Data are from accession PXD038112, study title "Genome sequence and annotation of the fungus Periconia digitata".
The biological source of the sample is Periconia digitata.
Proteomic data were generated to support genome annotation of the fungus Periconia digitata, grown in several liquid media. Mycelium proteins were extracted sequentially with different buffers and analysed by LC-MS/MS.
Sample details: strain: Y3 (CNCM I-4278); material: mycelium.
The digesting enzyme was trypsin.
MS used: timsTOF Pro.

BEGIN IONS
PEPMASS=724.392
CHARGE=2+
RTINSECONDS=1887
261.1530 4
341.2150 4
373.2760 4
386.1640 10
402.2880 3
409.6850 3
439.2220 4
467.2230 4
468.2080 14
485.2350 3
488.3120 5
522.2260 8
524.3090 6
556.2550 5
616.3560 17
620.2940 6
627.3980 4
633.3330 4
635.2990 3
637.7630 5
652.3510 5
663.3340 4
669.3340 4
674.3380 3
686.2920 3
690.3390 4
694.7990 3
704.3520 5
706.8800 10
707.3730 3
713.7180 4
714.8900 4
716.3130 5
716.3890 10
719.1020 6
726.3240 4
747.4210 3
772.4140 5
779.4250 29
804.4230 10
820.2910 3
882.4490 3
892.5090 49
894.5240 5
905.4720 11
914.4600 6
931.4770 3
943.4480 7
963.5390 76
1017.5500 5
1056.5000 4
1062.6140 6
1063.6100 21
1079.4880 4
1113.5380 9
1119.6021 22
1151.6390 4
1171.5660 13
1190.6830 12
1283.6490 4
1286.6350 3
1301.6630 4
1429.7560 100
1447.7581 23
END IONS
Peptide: QEQVALYENLIK
Match confidence: 99%
Mods: none; Theoretical neutral mass: 1446.7718 Da; Intensity explained: 40%; Protein: Importin N-terminal domain-containing protein (PDIGIT_LOCUS13461, A0A9W4USR1); Residues: 993-1004; Specificity: one end was not made by the enzyme
Ions assigned: 373.2760 y3 | 616.3560 y5 | 779.4250 y6 | 892.5090 y7 | 963.5390 y8 | 1062.6140 y9 | 1190.6830 y10 | 386.1640 b3 | 485.2350 b4 | 1301.6630 b11 | 467.2230 b4-H2O | 468.2080 b4-NH3 | 943.4480 b8-H2O | 1171.5660 b10-NH3 | 1283.6490 b11-H2O | 341.2150 int. NLI